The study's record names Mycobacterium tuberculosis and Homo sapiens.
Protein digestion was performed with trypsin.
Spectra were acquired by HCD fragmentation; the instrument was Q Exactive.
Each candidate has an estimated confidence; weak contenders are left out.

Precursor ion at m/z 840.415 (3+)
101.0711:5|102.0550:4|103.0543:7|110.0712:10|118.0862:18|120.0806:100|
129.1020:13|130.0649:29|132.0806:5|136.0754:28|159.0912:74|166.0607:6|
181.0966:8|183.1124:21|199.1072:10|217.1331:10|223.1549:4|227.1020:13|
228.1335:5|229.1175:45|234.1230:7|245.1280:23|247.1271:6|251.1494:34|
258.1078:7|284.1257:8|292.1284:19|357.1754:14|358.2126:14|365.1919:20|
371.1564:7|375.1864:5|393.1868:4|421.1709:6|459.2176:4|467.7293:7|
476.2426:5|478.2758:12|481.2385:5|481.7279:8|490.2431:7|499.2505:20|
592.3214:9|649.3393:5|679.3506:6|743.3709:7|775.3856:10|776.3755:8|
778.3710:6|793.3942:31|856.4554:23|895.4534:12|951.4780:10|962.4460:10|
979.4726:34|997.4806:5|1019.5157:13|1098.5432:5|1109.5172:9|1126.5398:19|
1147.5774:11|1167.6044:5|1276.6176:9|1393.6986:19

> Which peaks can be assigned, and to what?
imm. Q	101.0711
imm. E	102.0550
imm. H	110.0712
y1+	118.0862
imm. F	120.0806
imm. Y	136.0754
imm. W	159.0912
internal PE-CO	199.1072
internal FP-CO	217.1331
a2+	223.1549
internal PE	227.1020
internal NL	228.1335
y2-H2O+	229.1175
internal FP	245.1280
y2+	247.1271
b2+	251.1494
internal QE	258.1078
internal PEG	284.1257
internal YQ	292.1284
y3-H2O+	357.1754
internal PFI	358.2126
b3+	365.1919
internal PEGS	371.1564
y3+	375.1864
internal YQE	421.1709
b4+	478.2758
b8-H2O++	481.2385
b8-NH3++	481.7279
b8++	490.2431
internal PEGSK	499.2505
b5+	592.3214
b6+	679.3506
b7-H2O+	775.3856
internal PFIYQE	778.3710
b7+	793.3942
y7+	895.4534
a8+	951.4780
b8-NH3+	962.4460
b8+	979.4726
a9+	1098.5432
b9-NH3+	1109.5172
b9+	1126.5398
y10+	1167.6044
y12+	1393.6986

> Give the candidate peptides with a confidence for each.
LHNLNSNWFPEGSKPFIYQEV
Assignment confidence: high, 99%
Also possible: none found

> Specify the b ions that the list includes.
b2, b3, b4, b5, b6, b7, b8 and b9.